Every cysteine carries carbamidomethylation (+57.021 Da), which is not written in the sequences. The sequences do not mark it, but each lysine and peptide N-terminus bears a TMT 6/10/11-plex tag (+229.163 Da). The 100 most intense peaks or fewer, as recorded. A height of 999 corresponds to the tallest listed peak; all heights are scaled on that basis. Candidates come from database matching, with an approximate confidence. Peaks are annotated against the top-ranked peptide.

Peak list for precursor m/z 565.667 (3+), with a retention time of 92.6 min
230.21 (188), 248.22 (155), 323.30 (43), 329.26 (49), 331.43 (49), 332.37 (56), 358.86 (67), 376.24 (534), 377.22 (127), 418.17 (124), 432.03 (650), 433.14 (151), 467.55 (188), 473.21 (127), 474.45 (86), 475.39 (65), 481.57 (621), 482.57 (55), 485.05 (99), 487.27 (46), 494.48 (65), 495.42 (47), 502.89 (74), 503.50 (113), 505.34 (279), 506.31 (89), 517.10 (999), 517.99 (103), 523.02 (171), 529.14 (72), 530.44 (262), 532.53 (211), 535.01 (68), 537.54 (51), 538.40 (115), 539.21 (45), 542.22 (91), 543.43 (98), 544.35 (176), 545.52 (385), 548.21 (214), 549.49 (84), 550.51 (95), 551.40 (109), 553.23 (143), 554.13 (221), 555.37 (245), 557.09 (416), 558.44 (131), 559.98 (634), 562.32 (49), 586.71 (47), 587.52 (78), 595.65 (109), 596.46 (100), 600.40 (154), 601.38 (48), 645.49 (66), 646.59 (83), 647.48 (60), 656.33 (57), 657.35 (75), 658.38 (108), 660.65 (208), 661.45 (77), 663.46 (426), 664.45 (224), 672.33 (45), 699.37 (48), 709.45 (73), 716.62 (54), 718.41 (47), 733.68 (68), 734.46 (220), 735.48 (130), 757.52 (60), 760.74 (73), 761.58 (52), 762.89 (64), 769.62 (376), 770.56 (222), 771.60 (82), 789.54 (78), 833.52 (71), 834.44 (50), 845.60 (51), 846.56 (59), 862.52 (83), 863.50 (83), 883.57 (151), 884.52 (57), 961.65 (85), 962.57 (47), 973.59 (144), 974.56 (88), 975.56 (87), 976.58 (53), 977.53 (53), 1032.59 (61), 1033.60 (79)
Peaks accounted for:
y1+ 376.24
y1+ 13C 377.22
b5++ 432.03
b6++ 481.57
y2+ 505.34
y2+ 13C 506.31
b7++ 517.10
y3-H2O+ 544.35
b2+ 549.49
precursor-H2O+++ 559.98
y3+ 562.32
b10++ 660.65
y4+ 663.46
y4+ 13C 664.45
y5+ 734.46
y5+ 13C 735.48
y6+ 833.52
b5+ 862.52
b6+ 961.65
b7+ 1032.59
y8+ 1033.60
Assignment: RYLAEVATGEK (prob. 0.99)
Molecular formula: C70[13C]8H129N17[15N]2O22 | Monoisotopic mass: 1693.9769 Da | Intensity explained: 41% | Cleavages seen: 8 of 10 | Organism: Mus musculus | Neutral mass: 1693.979 Da | Termini: one end was not made by the enzyme | Residues the ladder does not order: R1-Y2, A4-E5

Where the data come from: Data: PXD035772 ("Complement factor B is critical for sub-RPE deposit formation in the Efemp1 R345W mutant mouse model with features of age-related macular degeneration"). Species: Mus musculus. The peptides result from digestion with trypsin. Acquisition: CID on Orbitrap Fusion Lumos. Expect fragment mass errors of up to 0.5 m/z.